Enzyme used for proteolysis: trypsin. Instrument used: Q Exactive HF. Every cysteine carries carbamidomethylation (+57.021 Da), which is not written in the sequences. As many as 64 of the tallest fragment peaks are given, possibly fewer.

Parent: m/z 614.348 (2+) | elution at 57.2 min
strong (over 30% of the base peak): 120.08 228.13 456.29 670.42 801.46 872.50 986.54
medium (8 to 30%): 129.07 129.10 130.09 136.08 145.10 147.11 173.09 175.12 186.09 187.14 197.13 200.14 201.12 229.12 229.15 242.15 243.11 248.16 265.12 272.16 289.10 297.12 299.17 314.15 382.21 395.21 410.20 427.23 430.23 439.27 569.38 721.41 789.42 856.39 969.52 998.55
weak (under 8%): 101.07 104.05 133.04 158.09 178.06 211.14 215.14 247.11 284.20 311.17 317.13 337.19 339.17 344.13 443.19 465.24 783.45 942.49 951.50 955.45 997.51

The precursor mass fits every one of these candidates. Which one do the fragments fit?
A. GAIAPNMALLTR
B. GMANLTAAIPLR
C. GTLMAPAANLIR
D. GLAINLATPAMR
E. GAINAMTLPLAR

Selected: E, GAINAMTLPLAR. b and y ion matches: 4 for A, 2 for B, 2 for C, 3 for D and 10 for E.

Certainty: 0.99
Annotation:
101.07,a2
104.05,immonium M
129.07,b2
158.09,y1-NH3
175.12,y1
186.09,int(NA)
187.14,int(TL-CO)
197.13,int(TL-H2O)
200.14,int(IN-CO)
211.14,int(LP)
215.14,int(TL)
228.13,int(IN)
242.15,b3
299.17,int(AIN)
317.13,int(NAM)
339.17,b4-NH3
410.20,b5-NH3
427.23,b5
439.27,y4-NH3
456.29,y4
569.38,y5
670.42,y6
783.45,y7-H2O
801.46,y7
872.50,y8
969.52,y9-NH3
986.54,y9